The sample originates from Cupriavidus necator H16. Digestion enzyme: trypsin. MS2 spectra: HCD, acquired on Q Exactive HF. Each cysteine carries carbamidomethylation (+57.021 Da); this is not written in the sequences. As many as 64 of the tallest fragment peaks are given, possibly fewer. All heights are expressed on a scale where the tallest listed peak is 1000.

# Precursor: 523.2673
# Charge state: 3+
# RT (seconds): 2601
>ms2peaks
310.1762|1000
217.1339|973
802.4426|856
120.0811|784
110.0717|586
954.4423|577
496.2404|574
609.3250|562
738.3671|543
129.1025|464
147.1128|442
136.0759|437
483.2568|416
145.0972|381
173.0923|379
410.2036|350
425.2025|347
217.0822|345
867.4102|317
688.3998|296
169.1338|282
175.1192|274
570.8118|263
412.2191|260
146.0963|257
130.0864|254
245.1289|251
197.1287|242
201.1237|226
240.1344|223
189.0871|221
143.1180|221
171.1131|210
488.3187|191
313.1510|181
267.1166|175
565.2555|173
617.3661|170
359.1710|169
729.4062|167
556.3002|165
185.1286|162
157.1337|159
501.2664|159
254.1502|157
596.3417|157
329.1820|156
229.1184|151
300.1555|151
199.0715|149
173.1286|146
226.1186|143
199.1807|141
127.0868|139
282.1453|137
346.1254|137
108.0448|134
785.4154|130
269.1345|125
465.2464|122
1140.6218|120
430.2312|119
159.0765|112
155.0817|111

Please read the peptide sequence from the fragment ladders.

Since the precursor at m/z 523.2673 has charge 3+, its neutral mass is 1566.780 Da.

From the C-terminus, the y series, with water plus one proton (19.018) as its origin:
y1 147.1128: +128.0950 = K
y2 310.1762: +163.0634 = Y
y3 425.2025: +115.0263 = D
y4 496.2404: +71.0379 = A
y5 609.3250: +113.0846 = L/I
y6 738.3671: +129.0421 = E
y7 867.4102: +129.0431 = E
y8 954.4423: +87.0321 = S
Mass difference, last y ion to MH+: 613.35 = a stretch of undetermined residues

Reading the b ions from the N-terminus, with a proton (1.007) as the start:
b2 173.0923: +172.0850 = a mass that would fit A + T
b(n) 430.2312: +257.1389 = a mass that would fit E + K, or R + T
b(n) 501.2664: +71.0352 = A

Across the two ladders, b 501.2664 to the complement of y 954.4423: 113.09 = L/I

These singly charged ions give only part of the sequence: (172.0850 Da)(257.1389 Da)ALSEELADYK. L is written for L/I.

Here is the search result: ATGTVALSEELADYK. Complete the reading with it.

172.0850 Da is AT, whose residues add up to 172.085.
257.1389 Da is GTV, whose residues add up to 257.138.
Whole peptide: calculated 1566.778 Da, measured 1566.780.

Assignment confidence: secure, 99%
Ions assigned:
129.1025  y1-H2O
130.0864  y1-NH3
136.0759  imm. Y
145.0972  a2
147.1128  y1
155.0817  b2-H2O
173.0923  b2
300.1555  int(LAD)
310.1762  y2
313.1510  b4-H2O
329.1820  int(GTVA)
346.1254  int(SEE)
412.2191  b5-H2O
425.2025  y3
430.2312  b5
483.2568  b6-H2O
496.2404  y4
501.2664  b6
596.3417  b7-H2O
609.3250  y5
738.3671  y6
867.4102  y7
954.4423  y8